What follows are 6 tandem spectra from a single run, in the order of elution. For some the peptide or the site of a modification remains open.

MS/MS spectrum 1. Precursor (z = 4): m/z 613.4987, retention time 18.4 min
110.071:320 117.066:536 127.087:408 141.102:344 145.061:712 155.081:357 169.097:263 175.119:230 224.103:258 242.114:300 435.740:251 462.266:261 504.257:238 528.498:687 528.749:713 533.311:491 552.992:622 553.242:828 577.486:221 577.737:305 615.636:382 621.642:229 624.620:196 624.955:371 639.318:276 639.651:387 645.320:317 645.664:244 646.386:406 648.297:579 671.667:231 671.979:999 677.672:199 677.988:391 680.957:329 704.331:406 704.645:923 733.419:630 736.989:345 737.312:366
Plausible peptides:
1. SGPAAS[Phospho]EHS[Phospho]HRS[Phospho]HHSLASSLR (75%)
2. anything else (25%)
Assignments: 110.071 immonium H, 117.066 a2+, 145.061 b2+, 175.119 y1+, 224.103 b3-H2O+, 242.114 b3+, 435.740 y8++, 462.266 y4+, 577.486 y19++++, 577.737 y19++++ iso1, 646.386 y6+, 733.419 y7+

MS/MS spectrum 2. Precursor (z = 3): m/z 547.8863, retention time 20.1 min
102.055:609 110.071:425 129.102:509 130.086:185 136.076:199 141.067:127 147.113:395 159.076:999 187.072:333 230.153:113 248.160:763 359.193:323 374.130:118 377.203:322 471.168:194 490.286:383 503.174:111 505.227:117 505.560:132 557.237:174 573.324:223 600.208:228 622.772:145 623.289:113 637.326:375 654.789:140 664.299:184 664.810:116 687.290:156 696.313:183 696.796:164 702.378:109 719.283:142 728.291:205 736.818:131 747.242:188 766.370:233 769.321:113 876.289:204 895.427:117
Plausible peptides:
1. DAMHEM[Dioxidation]EEM[Oxidation]IETK (60%)
2. DAM[Dioxidation]HEMEEM[Oxidation]IETK (25%)
The peaks do not settle the modification site.
From protein: Nucleolar protein 14 (NOP14, P78316)
Taxon: Homo sapiens
Assignments (first sequence): 102.055 immonium E, 110.071 immonium H, 129.102 y1-H2O+, 130.086 y1-NH3+, 147.113 y1+, 159.076 a2+, 187.072 b2+, 230.153 y2-H2O+, 248.160 y2+, 359.193 y3-H2O+, 374.130 b6++, 377.203 y3+, 490.286 y4+, 503.174 b8++, 573.324 y5-CH4SO+, 637.326 y5+, 719.283 y11-H2O++, 728.291 y11++, 747.242 b6+, 766.370 y6+, 876.289 b7+

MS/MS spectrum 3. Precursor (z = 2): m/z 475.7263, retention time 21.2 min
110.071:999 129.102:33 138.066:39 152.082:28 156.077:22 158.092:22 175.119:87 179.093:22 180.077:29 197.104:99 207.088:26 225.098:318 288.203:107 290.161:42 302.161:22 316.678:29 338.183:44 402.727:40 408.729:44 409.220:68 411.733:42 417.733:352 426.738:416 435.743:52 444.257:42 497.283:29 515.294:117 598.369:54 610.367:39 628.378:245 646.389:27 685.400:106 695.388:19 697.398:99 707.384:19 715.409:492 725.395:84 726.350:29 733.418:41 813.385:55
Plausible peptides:
1. HSLAS[Phospho]SLR (55%)
2. HSLASS[Phospho]LR (45%)
The peaks do not settle the modification site.
From protein: Segment polarity protein dishevelled homolog DVL-3 (DVL3, Q92997)
Taxon: Homo sapiens
Assignments (first sequence): 110.071 immonium H, 158.092 y1-NH3+, 175.119 y1+, 197.104 a2+, 207.088 b2-H2O+, 225.098 b2+, 288.203 y2+, 338.183 b3+, 409.220 b4+, 426.738 p-H3PO4++, 444.257 y4-H3PO4+, 515.294 y5-H3PO4+, 628.378 y6-H3PO4+, 715.409 y7-H3PO4+, 726.350 y6+, 813.385 y7+

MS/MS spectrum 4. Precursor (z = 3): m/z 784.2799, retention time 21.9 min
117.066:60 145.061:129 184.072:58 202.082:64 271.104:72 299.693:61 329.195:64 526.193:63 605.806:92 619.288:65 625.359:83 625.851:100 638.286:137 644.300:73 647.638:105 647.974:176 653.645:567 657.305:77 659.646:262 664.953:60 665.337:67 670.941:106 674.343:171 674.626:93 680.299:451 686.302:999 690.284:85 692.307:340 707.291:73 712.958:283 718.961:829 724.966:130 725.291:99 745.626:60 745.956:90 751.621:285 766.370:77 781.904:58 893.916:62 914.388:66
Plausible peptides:
1. SGGS[Phospho]GS[Phospho]ES[Phospho]DHTTRSS[Phospho]LRGPR (25%)
2. SGGS[Phospho]GS[Phospho]ES[Phospho]DHTTRS[Phospho]SLRGPR (15%)
3. SGGS[Phospho]GS[Phospho]ES[Phospho]DHT[Phospho]TRSSLRGPR (15%)
4. SGGS[Phospho]GS[Phospho]ES[Phospho]DHTT[Phospho]RSSLRGPR (15%)
5. anything else (30%)
The peaks do not settle the modification site.
Assignments (first sequence): 117.066 a2+, 145.061 b2+, 184.072 b3-H2O+, 202.082 b3+, 271.104 b4-H3PO4+, 299.693 y5++, 329.195 y3+, 605.806 y10++, 665.337 y11-H2O++, 674.343 y11++, 751.621 p-H3PO4+++, 914.388 y15-H3PO4++

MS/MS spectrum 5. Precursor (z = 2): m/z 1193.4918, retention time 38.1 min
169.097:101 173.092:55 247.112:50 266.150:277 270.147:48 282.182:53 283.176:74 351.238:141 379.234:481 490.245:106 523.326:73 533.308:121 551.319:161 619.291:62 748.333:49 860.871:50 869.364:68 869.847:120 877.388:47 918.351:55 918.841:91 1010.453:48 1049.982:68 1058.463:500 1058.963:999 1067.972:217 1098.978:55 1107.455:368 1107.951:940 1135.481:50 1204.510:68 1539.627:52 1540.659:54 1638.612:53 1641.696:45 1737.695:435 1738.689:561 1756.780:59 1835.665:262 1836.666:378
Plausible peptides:
1. TAPPALPTGYDS[Phospho]EEEEESRPM (80%)
2. TAPPALPT[Phospho]GYDSEEEEESRPM (10%)
The peaks do not settle the modification site.
From protein: Bromodomain-containing protein 2 (BRD2, P25440)
Taxon: Homo sapiens
Assignments (first sequence): 173.092 b2+, 247.112 y2+, 266.150 int. APP, 270.147 b3+, 282.182 int. PAL, 379.234 int. PPAL, 490.245 y4+, 523.326 a6+, 533.308 b6-H2O+, 551.319 b6+, 619.291 y5+, 748.333 y6+, 869.364 y15-H3PO4++, 877.388 y7+, 918.351 y15++, 1058.463 y19-H3PO4++, 1058.963 y19-H3PO4++ iso1, 1107.455 y19++, 1107.951 y19++ iso1, 1135.481 y9+, 1539.627 y13-H3PO4+, 1540.659 b15-H3PO4+, 1737.695 y15-H3PO4+, 1738.689 y15-H3PO4+ iso1, 1835.665 y15+, 1836.666 y15+ iso1

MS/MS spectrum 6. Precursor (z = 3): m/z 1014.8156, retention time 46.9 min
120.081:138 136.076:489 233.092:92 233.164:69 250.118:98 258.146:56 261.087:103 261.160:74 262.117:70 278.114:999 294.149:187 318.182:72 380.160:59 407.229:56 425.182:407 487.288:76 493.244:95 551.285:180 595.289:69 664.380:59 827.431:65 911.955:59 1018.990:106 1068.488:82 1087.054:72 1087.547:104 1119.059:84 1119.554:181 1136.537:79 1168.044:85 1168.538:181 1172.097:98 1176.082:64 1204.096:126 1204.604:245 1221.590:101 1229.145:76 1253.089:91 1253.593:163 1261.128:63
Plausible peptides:
1. HHFLGIC[Carbamidomethyl]IVGQS[Phospho]NDRGDGGIYIGSIM[Oxidation]K with an M+2 precursor (90%)
Monoisotopic mass: 3039.4096 Da
From protein: Putative segment polarity protein dishevelled homolog DVL1P1 (DVL1P1, P54792)
Taxon: Homo sapiens
Residues whose order the peaks leave open: H1-L4, G5-I6, C7-I20, G23-S24, M26-K27
Assignments: 120.081 immonium F, 136.076 immonium Y, 258.146 int. IGS, 294.149 y2+, 318.182 int. FLG, 407.229 y3+, 487.288 y5-CH4SO+, 551.285 y5+, 664.380 y6+, 827.431 y7+, 1119.554 y21-H3PO4++, 1168.538 y21++, 1176.082 y22-H3PO4++, 1204.604 y23-H3PO4++, 1253.593 y23++, 1261.128 y24-H3PO4++

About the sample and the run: Species sampled: Homo sapiens. The study examines how casein kinase 1 epsilon (CK1ε) controls the conformation of Dishevelled-3 (DVL3) in the Wnt pathway. For mass spectrometry, FLAG-DVL3 was overexpressed in HEK293 cells with or without the studied kinase, immunoprecipitated and gel-separated, and the DVL3 band was analysed for protein identification and phosphosites. Sample details: strain: HEK293; material: immunoprecipitated FLAG-DVL3 gel band from cells; genotype: FLAG-DVL3 overexpression; extract: TiO2 phosphopeptide enrichment; method: nanoLC-MS/MS DDA HCD, 65 min gradient. The proteins had been digested by trypsin. Fragmentation mode: HCD.